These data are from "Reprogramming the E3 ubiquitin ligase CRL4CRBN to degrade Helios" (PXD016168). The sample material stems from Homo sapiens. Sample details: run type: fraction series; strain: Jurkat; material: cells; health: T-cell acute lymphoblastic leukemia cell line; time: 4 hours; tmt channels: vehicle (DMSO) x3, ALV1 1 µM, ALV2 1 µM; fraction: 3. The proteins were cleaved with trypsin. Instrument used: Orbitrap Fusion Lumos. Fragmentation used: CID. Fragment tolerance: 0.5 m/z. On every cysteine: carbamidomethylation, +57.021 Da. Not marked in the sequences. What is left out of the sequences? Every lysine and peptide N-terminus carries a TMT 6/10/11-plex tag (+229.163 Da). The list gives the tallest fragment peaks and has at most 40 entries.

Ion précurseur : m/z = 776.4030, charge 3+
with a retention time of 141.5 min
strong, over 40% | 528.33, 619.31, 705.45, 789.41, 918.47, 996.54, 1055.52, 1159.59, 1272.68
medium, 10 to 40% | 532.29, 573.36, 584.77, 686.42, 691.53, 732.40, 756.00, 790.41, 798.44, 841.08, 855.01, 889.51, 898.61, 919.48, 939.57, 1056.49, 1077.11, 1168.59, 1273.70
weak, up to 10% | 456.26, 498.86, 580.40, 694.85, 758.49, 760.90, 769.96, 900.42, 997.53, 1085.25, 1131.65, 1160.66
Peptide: ETLLN[Ammonia-loss]GVGYLHEGLSPMER
Probability correct: 70%
Runners-up: anything else (prob. 30%)
Measured neutral mass: 2326.187 Da
Peak annotations: y7+ (789.41), y8+ (918.47), b10+ (1272.68), y9+ (1055.52), b11++ (705.45), b8+ (996.54), b9+ (1159.59), y9++ (528.33), y5+ (619.31), b13++ (798.44), b14++ (855.01), y4+ (532.29), b15++ (898.61), b18++ (1077.11), b15-H2O++ (889.51), b7+ (939.57), y10+ (1168.59), y6+ (732.40), b10+ M+1 (1273.70), b4+ (686.42), b3+ (573.36), y9+ M+1 (1056.49), y7+ M+1 (790.41), y8+ M+1 (919.48), y10++ (584.77), b9+ M+1 (1160.66), y12++ (694.85), b8+ M+1 (997.53), b8++ (498.86), b12++ (769.96), y8-H2O+ (900.42), b12-H2O++ (760.90), b9++ (580.40), a9+ (1131.65)